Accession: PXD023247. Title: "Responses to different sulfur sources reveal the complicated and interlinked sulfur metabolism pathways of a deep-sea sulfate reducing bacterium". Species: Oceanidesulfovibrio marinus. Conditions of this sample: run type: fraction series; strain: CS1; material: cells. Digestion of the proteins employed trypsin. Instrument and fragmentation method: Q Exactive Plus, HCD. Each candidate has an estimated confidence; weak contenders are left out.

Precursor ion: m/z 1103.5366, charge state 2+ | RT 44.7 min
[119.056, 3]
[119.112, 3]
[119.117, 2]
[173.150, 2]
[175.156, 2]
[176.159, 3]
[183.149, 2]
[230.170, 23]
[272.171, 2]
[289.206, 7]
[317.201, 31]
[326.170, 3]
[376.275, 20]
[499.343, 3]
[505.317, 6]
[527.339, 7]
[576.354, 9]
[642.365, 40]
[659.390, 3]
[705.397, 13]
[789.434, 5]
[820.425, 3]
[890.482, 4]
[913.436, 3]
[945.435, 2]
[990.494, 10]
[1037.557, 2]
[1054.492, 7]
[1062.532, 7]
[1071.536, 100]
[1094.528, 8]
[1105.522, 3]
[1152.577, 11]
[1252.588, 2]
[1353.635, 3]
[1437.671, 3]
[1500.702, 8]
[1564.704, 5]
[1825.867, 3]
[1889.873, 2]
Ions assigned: y_1 +K(+229.16) (376.275); y_2 +E (505.317); y_3 +A (576.354); y_4 +E (705.397); y_5 +D (820.425); y_7 +SM(+15.99) (1054.492); y_11 (1564.704); y_14 +PID (1889.873); y_14²⁺ (945.435); b_1 +(+229.16)-S (317.201); b_3 +PI (527.339); b_4 +D (642.365); b_5 +F (789.434); b_6 +T (890.482); b_7 +F (1037.557); b_8 +D (1152.577); y_7-CH4SO (990.494); y_8-CH4SO (1105.522); y_9-CH4SO (1252.588); y_10-CH4SO (1353.635); y_11-CH4SO (1500.702); y_14-CH4SO (1825.867); y_14-CH4SO²⁺ (913.436); b_11-CH4SO (1437.671); a_1 (289.206); a_3 (499.343); p-CH4SO²⁺ (1071.536); p-H2O²⁺ (1094.528); internal PID (326.170); tag ion (230.170)
Best match: (+229.16)-SPIDFTFDSM(+15.99)DEAEK(+229.16) (0.99)
Mods: a TMT 6/10/11-plex tag on the N-terminus, oxidation on M10 and a TMT 6/10/11-plex tag on K15
Calculated mass: 2205.0553 Da
Explained intensity: 92%
Backbone bonds with an ion: 12 of 14
Protein match: Cysteine--tRNA ligase (cysS, A0ABX6NER0)
Position in protein: 299-313
Protein's organism: Oceanidesulfovibrio marinus
Neutral mass: 2205.059 Da
Residues the ladder does not order: P2-I3, S9-M10